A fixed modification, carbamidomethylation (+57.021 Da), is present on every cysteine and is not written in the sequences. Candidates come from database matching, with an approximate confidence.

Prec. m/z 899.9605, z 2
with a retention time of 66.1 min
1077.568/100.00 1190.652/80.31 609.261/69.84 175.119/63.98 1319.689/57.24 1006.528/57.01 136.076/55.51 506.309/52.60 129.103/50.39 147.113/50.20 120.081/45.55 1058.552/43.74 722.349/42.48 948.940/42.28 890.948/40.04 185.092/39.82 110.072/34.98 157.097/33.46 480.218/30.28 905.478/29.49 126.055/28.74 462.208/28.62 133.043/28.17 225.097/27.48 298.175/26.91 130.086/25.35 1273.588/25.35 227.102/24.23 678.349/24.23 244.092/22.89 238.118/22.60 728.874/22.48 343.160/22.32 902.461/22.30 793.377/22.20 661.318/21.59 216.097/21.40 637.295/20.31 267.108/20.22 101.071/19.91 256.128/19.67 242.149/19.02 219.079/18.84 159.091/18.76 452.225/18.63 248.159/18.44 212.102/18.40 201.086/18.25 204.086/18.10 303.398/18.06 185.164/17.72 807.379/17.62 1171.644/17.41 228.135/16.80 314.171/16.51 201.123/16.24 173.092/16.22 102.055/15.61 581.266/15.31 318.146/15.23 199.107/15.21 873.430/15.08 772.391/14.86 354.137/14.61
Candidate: SPASHEIATNLGDFALR - low, 50% / SPASHEIATNLGDFAIR - low, 50%
Fragment matches (best match):
imm. E	102.055
imm. H	110.072
imm. F	120.081
a_2	157.097
int(AT)	173.092
y_1	175.119
b_2	185.092
int(TN)	216.097
int(SH)	225.097
a_3	228.135
b_3-H2O	238.118
b_3	256.128
int(HE)	267.108
int(EIA)	314.171
b_4	343.160
int(SHE)	354.137
a_5	452.225
b_5-H2O	462.208
b_5	480.218
y_4	506.309
a_6	581.266
b_6	609.261
y_6-NH3	661.318
y_6	678.349
b_7	722.349
y_13^2	728.874
y_14^2	772.391
b_8	793.377
p-H2O^2	890.948
y_8	905.478
y_9	1006.528
y_10	1077.568
y_11	1190.652
y_12	1319.689

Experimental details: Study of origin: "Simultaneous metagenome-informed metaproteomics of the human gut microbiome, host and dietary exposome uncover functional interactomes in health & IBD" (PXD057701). The study covers Homo sapiens and Mus musculus. The proteins were cleaved with trypsin. Fragmentation used: HCD.